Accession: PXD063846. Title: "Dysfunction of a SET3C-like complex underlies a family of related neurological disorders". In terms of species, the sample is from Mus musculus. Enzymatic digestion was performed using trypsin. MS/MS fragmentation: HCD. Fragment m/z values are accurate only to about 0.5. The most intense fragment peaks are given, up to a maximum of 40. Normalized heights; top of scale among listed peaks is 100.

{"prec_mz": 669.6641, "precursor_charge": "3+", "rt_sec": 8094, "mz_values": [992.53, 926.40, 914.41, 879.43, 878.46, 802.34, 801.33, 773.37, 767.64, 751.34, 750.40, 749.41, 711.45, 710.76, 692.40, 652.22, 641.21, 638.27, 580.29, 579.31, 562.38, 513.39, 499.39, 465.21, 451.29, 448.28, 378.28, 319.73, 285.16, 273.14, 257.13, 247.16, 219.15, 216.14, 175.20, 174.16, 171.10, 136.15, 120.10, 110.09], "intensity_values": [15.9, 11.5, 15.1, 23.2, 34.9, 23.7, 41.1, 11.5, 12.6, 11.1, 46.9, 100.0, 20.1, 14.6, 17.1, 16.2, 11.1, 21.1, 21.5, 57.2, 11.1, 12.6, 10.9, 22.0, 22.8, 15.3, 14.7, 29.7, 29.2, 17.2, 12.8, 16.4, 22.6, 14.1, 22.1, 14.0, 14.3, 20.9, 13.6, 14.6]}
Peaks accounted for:
mz,ion
175.20,y1 +R
451.29,y3 +YL
579.31,y4 +Q
692.40,y5 +I
749.41,y6 +G
878.46,y7 +E
992.53,y8 +N
285.16,b2 +HF
448.28,b3 +Y
638.27,b4 +W[Trp->Kynurenin]
319.73,b4++
801.33,b5 +Y
914.41,b6 +L
499.39,b7-H2O++
257.13,a2
773.37,a5
110.09,H immonium
120.10,F immonium
136.15,Y immonium
580.29,y4 isotope
750.40,y6 isotope
802.34,b5 isotope
879.43,y7 isotope
Peptide: HFYW[Trp->Kynurenin]YLTNEGIQYLR - 90%
Chemical formula: C96H131N23O25 | Theoretical neutral mass: 2005.9686 Da | Precursor mass error: +0.9 ppm | Explained intensity: 71% | Bonds covered: 12 of 14 | Measured neutral mass: 2005.970 Da